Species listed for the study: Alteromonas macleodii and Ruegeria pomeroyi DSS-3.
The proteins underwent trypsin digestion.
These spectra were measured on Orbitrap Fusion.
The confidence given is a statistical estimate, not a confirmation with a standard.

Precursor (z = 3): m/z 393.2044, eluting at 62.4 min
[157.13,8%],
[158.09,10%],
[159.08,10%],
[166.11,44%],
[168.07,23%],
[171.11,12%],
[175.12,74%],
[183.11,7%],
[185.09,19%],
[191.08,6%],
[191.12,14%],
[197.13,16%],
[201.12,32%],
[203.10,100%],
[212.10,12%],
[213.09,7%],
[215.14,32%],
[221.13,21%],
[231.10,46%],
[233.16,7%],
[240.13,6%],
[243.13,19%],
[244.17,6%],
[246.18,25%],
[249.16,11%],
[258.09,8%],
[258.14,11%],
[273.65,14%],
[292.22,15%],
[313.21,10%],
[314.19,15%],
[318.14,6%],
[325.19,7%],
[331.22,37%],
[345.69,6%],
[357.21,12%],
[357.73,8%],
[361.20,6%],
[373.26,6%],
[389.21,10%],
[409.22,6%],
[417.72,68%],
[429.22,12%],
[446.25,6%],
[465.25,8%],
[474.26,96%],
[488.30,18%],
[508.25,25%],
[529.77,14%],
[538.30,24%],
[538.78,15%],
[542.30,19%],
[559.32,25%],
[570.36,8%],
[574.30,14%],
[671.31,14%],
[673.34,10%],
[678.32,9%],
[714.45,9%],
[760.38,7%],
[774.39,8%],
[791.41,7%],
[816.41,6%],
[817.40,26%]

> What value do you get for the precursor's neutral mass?
First m/z − 1.00728, then × 3: 1176.591 Da.

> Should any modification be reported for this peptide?
No, there is none to report.

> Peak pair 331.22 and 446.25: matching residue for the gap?
Taking the difference yields 115.03, in agreement with aspartate (D), residue mass 115.03.

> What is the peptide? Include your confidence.
TEIGSMLDRR
Conf.: 99%
Runners-up: none close

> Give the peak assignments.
{"158.09": "y_1-17", "166.11": "y_2^2", "171.11": "int(IG)", "175.12": "y_1", "203.10": "a_2", "213.09": "b_2-18", "215.14": "int(EI-28)", "231.10": "b_2", "240.13": "int(IGS-18)", "243.13": "int(EI)", "258.14": "int(IGS)", "314.19": "y_2-17", "331.22": "y_2", "345.69": "y_5^2", "389.21": "y_6^2", "417.72": "y_7^2", "429.22": "y_3-17", "446.25": "y_3", "465.25": "y_8-18^2", "474.26": "y_8^2", "529.77": "y_9-18^2", "538.78": "y_9^2", "542.30": "y_4-17", "673.34": "y_5-17", "760.38": "y_6-17", "816.41": "y_7-18", "817.40": "y_7-17"}

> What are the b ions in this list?
b2.

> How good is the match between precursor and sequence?
Calculated m/z 393.2046 implies an error of -0.6 ppm.

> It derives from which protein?
Toluene tolerance family protein (SPO3726, Q5LM38, Ruegeria pomeroyi), residues 178 to 187.

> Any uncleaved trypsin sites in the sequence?
Cleavage was missed after R9, for a total of 1.